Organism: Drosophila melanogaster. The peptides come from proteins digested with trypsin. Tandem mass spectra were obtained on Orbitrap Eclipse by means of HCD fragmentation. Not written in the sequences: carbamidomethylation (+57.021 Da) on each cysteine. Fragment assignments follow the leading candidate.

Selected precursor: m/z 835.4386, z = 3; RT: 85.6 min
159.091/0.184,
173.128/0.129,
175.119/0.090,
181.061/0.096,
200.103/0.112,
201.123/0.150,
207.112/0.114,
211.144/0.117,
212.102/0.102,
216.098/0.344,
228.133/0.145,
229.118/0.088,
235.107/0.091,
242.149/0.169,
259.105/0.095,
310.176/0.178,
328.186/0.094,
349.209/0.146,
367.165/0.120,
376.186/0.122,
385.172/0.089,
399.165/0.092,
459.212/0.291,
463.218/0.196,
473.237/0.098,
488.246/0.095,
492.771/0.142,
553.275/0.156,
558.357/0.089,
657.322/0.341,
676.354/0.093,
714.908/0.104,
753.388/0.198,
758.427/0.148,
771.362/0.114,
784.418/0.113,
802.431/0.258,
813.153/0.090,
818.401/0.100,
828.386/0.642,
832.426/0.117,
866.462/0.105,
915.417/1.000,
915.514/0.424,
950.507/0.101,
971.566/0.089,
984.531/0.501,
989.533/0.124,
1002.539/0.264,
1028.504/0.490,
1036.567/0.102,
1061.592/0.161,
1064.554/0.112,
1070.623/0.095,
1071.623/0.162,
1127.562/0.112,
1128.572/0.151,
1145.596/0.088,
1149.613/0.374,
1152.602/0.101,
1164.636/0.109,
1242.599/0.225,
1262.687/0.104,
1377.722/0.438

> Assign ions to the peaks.
310.176 y(2) +YK, 473.237 y(3) +Y, 657.322 y(5) +PS, 771.362 y(6) +N, 828.386 y(7) +G, 915.417 y(8) +S, 1028.504 y(9) +L, 1127.562 y(10) +V, 1242.599 y(11) +D, 802.431 b(8), 915.514 b(9) +L, 1002.539 b(10) +S, 1149.613 b(11) +F, 1262.687 b(12) +I, 1377.722 b(13) +D, 385.172 b(4)-NH3, 784.418 b(8)-H2O, 984.531 b(10)-H2O, 492.771 b(10)-H2O^2, 173.128 int(VT-CO), 201.123 int(VT), 207.112 int(SF-CO), 212.102 int(NP), 229.118 int(ID), 235.107 int(SF), 259.105 int(SGN), 328.186 int(IDV), 376.186 int(FID), 463.218 int(SFID), 1128.572 y(10) iso1

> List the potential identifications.
KGESVTSLLSFIDVLSGNPSYYK - 0.99

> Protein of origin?
Neuropathy target esterase sws (sws, Q9U969), residues 238 to 260.

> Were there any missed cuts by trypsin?
n = 1; after K1.

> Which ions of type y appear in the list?
y2, y3, y5, y6, y7, y8, y9, y10 and y11.

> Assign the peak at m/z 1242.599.
The peak at m/z 1242.599 is the ion y(11), which here means the last 11 residues (DVLSGNPSYYK), charge 1+.